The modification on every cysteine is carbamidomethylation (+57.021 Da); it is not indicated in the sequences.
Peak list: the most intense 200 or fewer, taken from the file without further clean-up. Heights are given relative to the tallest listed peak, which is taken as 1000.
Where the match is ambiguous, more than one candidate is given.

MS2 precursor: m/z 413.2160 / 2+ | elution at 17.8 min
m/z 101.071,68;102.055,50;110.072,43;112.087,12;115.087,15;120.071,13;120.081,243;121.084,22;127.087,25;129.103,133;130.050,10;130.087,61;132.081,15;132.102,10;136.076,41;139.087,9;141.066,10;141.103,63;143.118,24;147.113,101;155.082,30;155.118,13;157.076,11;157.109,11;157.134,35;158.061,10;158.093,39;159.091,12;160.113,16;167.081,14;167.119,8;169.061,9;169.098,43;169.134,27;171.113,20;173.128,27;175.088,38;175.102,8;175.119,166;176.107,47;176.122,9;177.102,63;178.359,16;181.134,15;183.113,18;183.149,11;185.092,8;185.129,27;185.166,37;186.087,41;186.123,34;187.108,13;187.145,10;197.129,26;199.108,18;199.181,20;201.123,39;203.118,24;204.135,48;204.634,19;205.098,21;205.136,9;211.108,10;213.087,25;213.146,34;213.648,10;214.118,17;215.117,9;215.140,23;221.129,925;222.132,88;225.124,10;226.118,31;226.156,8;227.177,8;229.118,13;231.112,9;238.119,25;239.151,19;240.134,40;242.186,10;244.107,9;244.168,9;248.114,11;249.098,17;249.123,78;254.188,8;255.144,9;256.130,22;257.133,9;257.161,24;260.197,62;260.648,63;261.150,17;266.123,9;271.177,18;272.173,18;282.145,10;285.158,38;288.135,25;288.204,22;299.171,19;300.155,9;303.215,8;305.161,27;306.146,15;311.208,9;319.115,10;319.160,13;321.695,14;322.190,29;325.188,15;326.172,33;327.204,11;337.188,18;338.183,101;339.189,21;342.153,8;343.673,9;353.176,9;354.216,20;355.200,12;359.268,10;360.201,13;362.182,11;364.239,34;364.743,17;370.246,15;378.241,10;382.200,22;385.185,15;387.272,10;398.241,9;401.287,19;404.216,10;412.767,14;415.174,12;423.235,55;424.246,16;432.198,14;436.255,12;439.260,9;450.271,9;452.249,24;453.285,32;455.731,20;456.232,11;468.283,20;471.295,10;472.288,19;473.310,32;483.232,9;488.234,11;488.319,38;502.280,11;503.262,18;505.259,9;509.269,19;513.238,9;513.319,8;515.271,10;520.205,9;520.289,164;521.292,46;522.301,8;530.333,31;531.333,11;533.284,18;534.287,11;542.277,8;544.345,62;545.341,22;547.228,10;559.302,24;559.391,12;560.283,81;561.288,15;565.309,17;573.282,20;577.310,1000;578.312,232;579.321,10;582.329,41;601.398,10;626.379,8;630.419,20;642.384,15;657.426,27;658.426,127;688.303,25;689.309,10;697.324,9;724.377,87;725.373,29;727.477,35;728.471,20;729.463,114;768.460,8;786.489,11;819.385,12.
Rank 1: TFGPTFR, 99%
Theoretical neutral mass: 824.4181 Da; Precursor mass error: -0.8 ppm; Cleavages seen: 6 of 6; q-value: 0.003; Cleavage: one end was not made by the enzyme; Residues the ladder does not order: none
Assigned peaks:
y1	175.119
y2	322.190
y3	423.235
y4	520.289
y4++	260.648
y5	577.310
y6	724.377
b2	249.123
b3	306.146
y1-H2O	157.109
y1-NH3	158.093
y2-NH3	305.161
y4-H2O	502.280
y4-NH3	503.262
y5-H2O	559.302
y5-NH3	560.283
b2-H2O	231.112
b3-H2O	288.135
b4-H2O	385.185
a2	221.129
precursor-H2O++	404.216
internal GP-CO	127.087
internal GP	155.082
internal PT-CO	171.113
internal FG-CO	177.102
internal PT	199.108
internal FG	205.098
internal GPT-H2O	238.119
internal GPT	256.130
immonium R-NH3	112.087
immonium F	120.081
immonium F M+1	121.084
y1 M+1	176.122
a2 M+1	222.132
internal GPT M+1	257.133
y4++ M+1	261.150
y4 M+1	521.292
y5-NH3 M+1	561.288
y5 M+1	578.312

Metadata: The sample analysed here came from Vibrio cholerae O1 biovar El Tor str. N16961. Experimental condition: strain: N16961; material: membrane fraction; fraction: gel band 10. The protease here was trypsin. Analysis was carried out on Orbitrap Fusion Lumos.